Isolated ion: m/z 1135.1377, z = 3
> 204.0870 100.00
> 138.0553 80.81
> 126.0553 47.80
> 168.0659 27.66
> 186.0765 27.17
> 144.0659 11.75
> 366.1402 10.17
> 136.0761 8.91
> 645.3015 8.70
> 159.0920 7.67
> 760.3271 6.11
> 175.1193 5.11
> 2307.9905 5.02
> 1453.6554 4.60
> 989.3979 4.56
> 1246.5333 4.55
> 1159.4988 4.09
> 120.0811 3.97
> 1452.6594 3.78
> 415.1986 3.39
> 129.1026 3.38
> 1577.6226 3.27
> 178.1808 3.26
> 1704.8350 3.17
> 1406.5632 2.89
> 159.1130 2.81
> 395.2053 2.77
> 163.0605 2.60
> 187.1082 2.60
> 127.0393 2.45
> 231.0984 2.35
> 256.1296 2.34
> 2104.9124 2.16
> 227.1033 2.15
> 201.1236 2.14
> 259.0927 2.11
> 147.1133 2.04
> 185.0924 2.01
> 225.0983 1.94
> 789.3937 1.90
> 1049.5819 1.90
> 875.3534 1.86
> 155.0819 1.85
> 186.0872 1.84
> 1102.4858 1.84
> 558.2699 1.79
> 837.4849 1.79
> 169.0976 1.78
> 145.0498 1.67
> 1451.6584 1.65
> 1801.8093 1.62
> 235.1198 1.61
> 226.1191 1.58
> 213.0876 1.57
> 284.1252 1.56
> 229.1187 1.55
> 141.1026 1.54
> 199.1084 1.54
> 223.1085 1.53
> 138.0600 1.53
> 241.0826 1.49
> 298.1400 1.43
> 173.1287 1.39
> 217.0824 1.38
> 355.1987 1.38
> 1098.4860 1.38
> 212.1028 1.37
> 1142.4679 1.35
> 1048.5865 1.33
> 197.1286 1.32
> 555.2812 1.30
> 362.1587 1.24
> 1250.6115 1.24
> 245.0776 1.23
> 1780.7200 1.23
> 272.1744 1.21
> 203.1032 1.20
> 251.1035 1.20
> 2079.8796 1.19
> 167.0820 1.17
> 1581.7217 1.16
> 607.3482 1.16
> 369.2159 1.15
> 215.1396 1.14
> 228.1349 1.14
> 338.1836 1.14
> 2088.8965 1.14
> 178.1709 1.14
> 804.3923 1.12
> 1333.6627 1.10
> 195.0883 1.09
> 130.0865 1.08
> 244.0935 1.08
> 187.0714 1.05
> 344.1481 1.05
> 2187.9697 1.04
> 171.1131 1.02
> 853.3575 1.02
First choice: LDWLGN(HexNAc4Hex3)C(cam)SGLNDDSYGYR [90%]
Modified residues: an N-glycan of composition HexNAc4Hex3 on N6 and carbamidomethylation on C7
Error: +5.8 ppm
Bonds covered: 15 of 17
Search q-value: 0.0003
Protein match: Sodium/potassium-transporting ATPase subunit beta-1 (Atp1b1, P14094)
Residues: 153-170
Protein's organism: Mus musculus
Measured neutral mass: 3402.391 Da
Order not fixed by the main ion series: L1-D2, G5-N6
Marked peaks:
- imm Y, 136.08
- HexNAc fragment, 138.06
- HexNAc fragment, 144.07
- imm W, 159.09
- HexNAc-2H2O, 168.07
- internal LG, 171.11
- y1, 175.12
- HexNAc-H2O, 186.08
- a2, 201.12
- HexNAc, 204.09
- internal SY-CO, 223.11
- internal LN, 228.13
- b2, 229.12
- internal SY, 251.10
- y2, 338.18
- HexHexNAc, 366.14
- y3, 395.21
- b3, 415.20
- y4, 558.27
- y5, 645.30
- y6, 760.33
- y7, 875.35
- y8, 989.40
- y9, 1102.49
- y10-NH3, 1142.47
- y10, 1159.50
- y11, 1246.53
- y12, 1406.56
- y14, 1577.62
- Y0, 2104.91
- Y1, 2307.99

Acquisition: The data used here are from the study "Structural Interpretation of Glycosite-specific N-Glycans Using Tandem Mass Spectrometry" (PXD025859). Sample conditions: organism: Mus musculus; material: brain; treatment: sialidase. The protease here was trypsin. MS instrument: Orbitrap Fusion Lumos | fragmentation: HCD.